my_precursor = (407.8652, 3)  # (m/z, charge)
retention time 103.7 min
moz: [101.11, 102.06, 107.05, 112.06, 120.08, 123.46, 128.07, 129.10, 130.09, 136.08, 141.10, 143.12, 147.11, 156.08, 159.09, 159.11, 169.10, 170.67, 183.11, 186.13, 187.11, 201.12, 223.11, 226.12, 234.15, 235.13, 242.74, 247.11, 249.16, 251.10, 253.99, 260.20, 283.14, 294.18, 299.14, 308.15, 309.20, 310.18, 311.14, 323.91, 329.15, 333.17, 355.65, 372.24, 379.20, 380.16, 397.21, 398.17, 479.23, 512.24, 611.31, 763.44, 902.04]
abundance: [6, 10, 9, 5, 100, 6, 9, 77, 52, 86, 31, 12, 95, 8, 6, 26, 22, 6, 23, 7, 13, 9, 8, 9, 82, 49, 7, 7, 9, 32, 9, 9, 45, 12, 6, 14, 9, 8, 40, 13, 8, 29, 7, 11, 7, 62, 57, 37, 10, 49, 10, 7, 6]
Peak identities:
ion	m/z
y1	147.11
y2	234.15
y3	397.21
y4	512.24
y5	611.31
b2	311.14
b3	398.17
y1-H2O	129.10
y1-NH3	130.09
y3-H2O	379.20
b3-H2O	380.16
b4-H2O	479.23
a2	283.14
SV-CO internal	159.11
SV-H2O internal	169.10
SV internal	187.11
YS-CO internal	223.11
YS internal	251.10
NVD internal	329.15
immonium K	101.11
immonium F	120.08
immonium Y	136.08
Suggested sequence: FYSVNVDYSK (99%)
Mods: none | Theoretical neutral mass: 1220.5714 Da | Error: +2.0 ppm | Backbone bonds with an ion: 7 of 9 | From protein: Cytochrome c oxidase subunit NDUFA4 (NDUFA4, O00483) | Location: 64-73 | Organism: Homo sapiens | Precursor neutral mass: 1220.574 Da

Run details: This sample is of Homo sapiens origin. Peptides were generated by digestion with trypsin. The peptide ions were fragmented by HCD.